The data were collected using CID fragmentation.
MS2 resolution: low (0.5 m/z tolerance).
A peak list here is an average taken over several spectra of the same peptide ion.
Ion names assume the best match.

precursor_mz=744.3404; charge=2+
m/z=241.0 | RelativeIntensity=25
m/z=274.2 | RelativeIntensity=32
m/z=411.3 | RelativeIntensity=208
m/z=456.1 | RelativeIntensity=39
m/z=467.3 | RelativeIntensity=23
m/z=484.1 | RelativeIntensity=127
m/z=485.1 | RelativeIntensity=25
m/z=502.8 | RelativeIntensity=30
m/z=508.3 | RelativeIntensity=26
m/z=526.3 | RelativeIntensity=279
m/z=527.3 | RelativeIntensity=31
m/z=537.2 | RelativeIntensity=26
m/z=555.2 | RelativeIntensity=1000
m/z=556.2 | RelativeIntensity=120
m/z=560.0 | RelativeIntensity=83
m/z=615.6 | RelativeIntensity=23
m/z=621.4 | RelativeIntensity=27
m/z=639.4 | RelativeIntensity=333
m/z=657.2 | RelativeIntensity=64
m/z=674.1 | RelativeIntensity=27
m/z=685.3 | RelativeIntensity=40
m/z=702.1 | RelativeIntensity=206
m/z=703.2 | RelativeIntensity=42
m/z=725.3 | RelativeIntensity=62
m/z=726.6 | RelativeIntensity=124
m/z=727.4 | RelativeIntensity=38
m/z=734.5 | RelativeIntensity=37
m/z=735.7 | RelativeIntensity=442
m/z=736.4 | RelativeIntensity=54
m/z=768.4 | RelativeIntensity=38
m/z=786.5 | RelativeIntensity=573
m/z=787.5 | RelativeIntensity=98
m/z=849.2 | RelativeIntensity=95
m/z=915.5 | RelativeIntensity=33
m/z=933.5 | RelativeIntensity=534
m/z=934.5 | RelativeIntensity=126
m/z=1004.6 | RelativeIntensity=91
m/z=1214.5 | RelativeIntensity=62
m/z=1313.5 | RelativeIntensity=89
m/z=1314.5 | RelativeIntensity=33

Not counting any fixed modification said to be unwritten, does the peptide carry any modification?
Yes. The peptide carries the following: cyclised carbamidomethylation on C1.

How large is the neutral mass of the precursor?
The neutral mass is 1486.666 Da, from (m/z − 1.00728) × 2.

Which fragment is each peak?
{"b5": 555.2, "y6": 786.5, "y7": 933.5, "precursor-H2O^2+": 735.7, "y5": 639.4, "y4": 526.3, "y3": 411.3, "b6": 702.1, "b4": 484.1, "y7 isotope": 934.5, "b5 isotope": 556.2, "y6 isotope": 787.5, "b7": 849.2, "y8": 1004.6, "b11": 1313.5, "y9^2+": 560.0, "b10": 1214.5, "b6 isotope": 703.2, "b6-NH3": 685.3, "a4": 456.1, "y6-H2O": 768.4, "y7-H2O": 915.5, "b11 isotope": 1314.5, "y2": 274.2, "y8^2+": 502.8, "y5-H2O": 621.4, "b5-H2O": 537.2, "y4-H2O": 508.3, "b4 isotope": 485.1, "b2": 241.0}

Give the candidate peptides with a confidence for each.
C(+39.99)PENAFFLDHVR
Confidence: confident, 99%

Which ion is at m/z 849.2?
That's b7 at m/z 849.2, in other words the first 7 residues (CPENAFF), charge 1+.

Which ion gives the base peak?
The signal at m/z 555.2 is annotated b5: the first 5 residues (CPENA), charge 1+.

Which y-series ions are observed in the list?
y2, y3, y4, y5, y6, y7, y8 and y9.

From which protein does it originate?
Unconventional myosin-Ic (Myo1c, Q63355), residues 783 to 794.